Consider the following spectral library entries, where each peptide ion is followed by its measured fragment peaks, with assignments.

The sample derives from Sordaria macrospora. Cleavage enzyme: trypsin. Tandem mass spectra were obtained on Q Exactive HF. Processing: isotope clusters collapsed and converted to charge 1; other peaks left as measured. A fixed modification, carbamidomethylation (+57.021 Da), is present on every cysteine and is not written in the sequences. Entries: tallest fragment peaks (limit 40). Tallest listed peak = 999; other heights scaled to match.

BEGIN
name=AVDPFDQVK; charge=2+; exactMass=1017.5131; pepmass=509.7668
| m/e | norm. int. | Annotation |
| ----- | ----- | ----- |
| 72.0816 | 395 | Imm-V |
| 84.0452 | 77 | Imm-Q-NH3 |
| 84.0815 | 114 | Imm-K-NH3 |
| 86.0972 | 620 |  |
| 101.0716 | 64 | Imm-Q |
| 102.0556 | 77 |  |
| 110.0718 | 114 |  |
| 120.0813 | 259 | Imm-F |
| 129.0663 | 76 |  |
| 129.1027 | 205 | y1-H2O |
| 130.0867 | 76 | y1-NH3 |
| 136.0761 | 999 |  |
| 143.1182 | 837 | a2 |
| 147.0768 | 84 |  |
| 147.1131 | 139 | y1 |
| 171.1132 | 430 | b2 |
| 175.1195 | 158 |  |
| 185.0924 | 108 |  |
| 187.1446 | 154 |  |
| 213.0874 | 87 |  |
| 235.1447 | 100 |  |
| 286.1399 | 110 | b3 |
| 289.1580 | 123 |  |
| 292.6796 | 71 |  |
| 303.2030 | 64 |  |
| 334.1771 | 432 |  |
| 360.1566 | 99 | DPF internal |
| 488.2097 | 74 |  |
| 489.2718 | 82 | y4 |
| 507.2675 | 92 |  |
| 529.2991 | 336 |  |
| 584.3531 | 495 |  |
| 585.3555 | 888 |  |
| 587.2751 | 70 |  |
| 636.3388 | 103 | y5 |
| 667.2963 | 121 |  |
| 684.4248 | 70 |  |
| 733.3898 | 700 | y6 |
| 848.4144 | 152 | y7 |
| 904.5104 | 64 |  |
END
Probability correct: 90%

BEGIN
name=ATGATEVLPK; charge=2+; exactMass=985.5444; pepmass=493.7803
| m/e | norm. int. | Annotation |
| ----- | ----- | ----- |
| 70.0660 | 197 | Imm-P |
| 72.0816 | 155 | Imm-V |
| 74.0610 | 170 | Imm-T |
| 84.0816 | 164 | Imm-K-NH3 |
| 86.0972 | 607 | Imm-L/I |
| 87.0560 | 215 |  |
| 100.0764 | 418 |  |
| 110.0608 | 106 |  |
| 110.0721 | 168 |  |
| 127.0871 | 227 |  |
| 129.1027 | 414 | y1-H2O |
| 136.0761 | 107 |  |
| 145.0975 | 868 | a2 |
| 147.1132 | 266 | y1 |
| 155.0818 | 201 | b2-H2O |
| 157.1338 | 143 |  |
| 159.0769 | 154 | TG internal |
| 173.0927 | 535 | b2 |
| 175.1194 | 166 |  |
| 212.1037 | 320 | b3-H2O |
| 226.1186 | 94 |  |
| 226.1558 | 158 | y2-H2O |
| 230.1146 | 143 | b3 |
| 244.1663 | 999 | y2 |
| 261.1563 | 688 |  |
| 330.1674 | 105 | TEV internal |
| 341.2216 | 132 |  |
| 357.2505 | 219 | y3 |
| 438.2717 | 208 |  |
| 458.2246 | 130 |  |
| 458.7712 | 106 |  |
| 460.2517 | 126 |  |
| 585.3602 | 108 | y5 |
| 686.4097 | 305 | y6 |
| 721.3851 | 101 |  |
| 730.3641 | 252 |  |
| 757.4490 | 95 | y7 |
| 758.3564 | 217 |  |
| 814.4694 | 558 | y8 |
| 872.3972 | 227 |  |
END
Probability correct: 99%

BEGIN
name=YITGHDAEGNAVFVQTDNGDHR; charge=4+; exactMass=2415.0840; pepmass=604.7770
| m/e | norm. int. | Annotation |
| ----- | ----- | ----- |
| 175.1196 | 188 | y1 |
| 187.1445 | 111 |  |
| 219.1498 | 376 | VF-CO internal |
| 225.1238 | 122 |  |
| 226.1551 | 118 |  |
| 228.1346 | 147 | VQ internal |
| 244.1660 | 679 |  |
| 247.1441 | 195 | VF internal |
| 249.1604 | 776 | a2 |
| 272.1244 | 189 | y7^3 |
| 277.1559 | 126 | b2 |
| 312.1799 | 999 | y2 |
| 427.1704 | 109 |  |
| 454.1935 | 115 |  |
| 462.7016 | 167 | y8-H2O^2 |
| 579.2801 | 133 |  |
| 598.2680 | 406 | y5 |
| 611.2462 | 127 |  |
| 666.8005 | 127 |  |
| 708.3193 | 318 |  |
| 713.2977 | 281 | y6 |
| 782.2848 | 112 |  |
| 807.3887 | 451 |  |
| 814.3449 | 756 | y7 |
| 853.3440 | 337 |  |
| 874.4323 | 104 |  |
| 879.4720 | 552 |  |
| 920.4728 | 180 |  |
| 924.3934 | 117 | y8-H2O |
| 925.3800 | 633 | y8-NH3 |
| 942.4041 | 999 | y8 |
| 952.4172 | 189 |  |
| 1021.5228 | 154 |  |
| 1041.4659 | 550 | y9 |
| 1058.4567 | 213 | b10 |
| 1111.4731 | 108 | b11-H2O |
| 1129.4865 | 165 | b11 |
| 1129.4965 | 274 |  |
| 1188.5403 | 542 | y10 |
| 1452.6537 | 150 |  |
END
Probability correct: 99%

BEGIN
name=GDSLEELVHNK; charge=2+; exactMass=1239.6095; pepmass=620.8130
| m/e | norm. int. | Annotation |
| ----- | ----- | ----- |
| 86.0973 | 999 | Imm-L/I |
| 101.0719 | 172 |  |
| 110.0720 | 231 | Imm-H |
| 120.0814 | 184 |  |
| 129.0661 | 165 |  |
| 129.1027 | 472 | y1-H2O |
| 130.0869 | 182 | y1-NH3 |
| 136.0762 | 331 |  |
| 147.1132 | 391 | y1 |
| 173.0562 | 226 | b2 |
| 173.1289 | 428 | SL-CO internal |
| 175.1196 | 329 |  |
| 186.1240 | 253 |  |
| 201.1241 | 243 | SL internal |
| 215.1399 | 171 | LE-CO internal |
| 242.0778 | 229 | b3-H2O |
| 243.1335 | 179 | LE internal |
| 248.1076 | 171 |  |
| 252.1095 | 197 | HN internal |
| 260.0879 | 653 | b3 |
| 261.1559 | 480 | y2 |
| 276.1010 | 167 |  |
| 284.1611 | 269 |  |
| 327.1656 | 344 |  |
| 355.1644 | 184 | b4-H2O |
| 372.1736 | 179 |  |
| 398.2155 | 857 | y3 |
| 497.2842 | 375 | y4 |
| 602.3016 | 201 |  |
| 610.3695 | 270 | y5 |
| 614.3629 | 479 |  |
| 739.4136 | 442 | y6 |
| 742.4625 | 358 |  |
| 850.4418 | 336 | y7-H2O |
| 868.4555 | 707 | y7 |
| 870.4384 | 174 |  |
| 981.5482 | 164 |  |
| 983.5224 | 163 |  |
| 1068.5710 | 228 | y9 |
| 1240.6287 | 711 |  |
END
Probability correct: 99%

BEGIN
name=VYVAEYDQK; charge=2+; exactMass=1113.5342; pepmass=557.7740
| m/e | norm. int. | Annotation |
| ----- | ----- | ----- |
| 84.0815 | 45 | Imm-K-NH3 |
| 86.0972 | 90 |  |
| 101.0716 | 37 | Imm-Q |
| 110.0719 | 130 |  |
| 129.1026 | 94 | y1-H2O |
| 136.0760 | 762 | Imm-Y |
| 143.1185 | 37 | VA-CO internal |
| 147.1132 | 57 | y1 |
| 157.1340 | 31 |  |
| 171.1132 | 60 | VA internal |
| 173.0928 | 28 | AE-CO internal |
| 175.1193 | 61 |  |
| 185.1290 | 54 |  |
| 200.1040 | 27 |  |
| 201.0876 | 45 | AE internal |
| 209.1042 | 44 |  |
| 235.1445 | 999 | a2 |
| 240.1345 | 32 |  |
| 257.1619 | 106 | y2-H2O |
| 258.1446 | 193 | y2-NH3 |
| 263.1395 | 634 | b2 |
| 275.1714 | 195 | y2 |
| 300.1550 | 59 | VAE internal |
| 324.1300 | 51 |  |
| 362.2079 | 61 | b3 |
| 390.1978 | 116 | y3 |
| 407.1553 | 34 | YDQ internal |
| 463.2189 | 27 | YVAE internal |
| 479.1771 | 32 | AEYD internal |
| 553.2622 | 144 | y4 |
| 578.2441 | 31 |  |
| 661.4075 | 94 |  |
| 682.3030 | 129 | y5 |
| 730.4020 | 31 |  |
| 753.3418 | 401 | y6 |
| 789.4658 | 45 |  |
| 790.4639 | 68 |  |
| 852.4112 | 432 | y7 |
| 927.5270 | 82 |  |
| 1015.4847 | 49 |  |
END
Probability correct: 99%